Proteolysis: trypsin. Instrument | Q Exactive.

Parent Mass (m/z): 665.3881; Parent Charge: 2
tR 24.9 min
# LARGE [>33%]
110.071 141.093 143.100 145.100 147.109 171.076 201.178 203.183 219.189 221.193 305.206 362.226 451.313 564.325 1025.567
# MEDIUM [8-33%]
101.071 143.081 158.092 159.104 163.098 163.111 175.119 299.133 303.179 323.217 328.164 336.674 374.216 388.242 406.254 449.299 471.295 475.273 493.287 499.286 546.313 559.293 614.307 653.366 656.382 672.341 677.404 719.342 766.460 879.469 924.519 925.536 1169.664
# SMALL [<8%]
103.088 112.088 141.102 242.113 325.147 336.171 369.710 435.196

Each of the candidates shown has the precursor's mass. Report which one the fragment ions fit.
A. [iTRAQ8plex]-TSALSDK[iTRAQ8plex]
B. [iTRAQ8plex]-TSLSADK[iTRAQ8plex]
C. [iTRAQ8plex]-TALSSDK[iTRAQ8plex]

Option A: [iTRAQ8plex]-TSALSDK[iTRAQ8plex].

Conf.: probable
Fragment ions: 451.313 (y1), 564.325 (b3), 305.206 (whole tag), 879.469 (b6), 677.404 (b4), 653.366 (y3), 656.382 (parent-18^2+), 406.254 (b1), 546.313 (b3-18), 493.287 (b2), 924.519 (y6), 766.460 (y4), 475.273 (b2-18)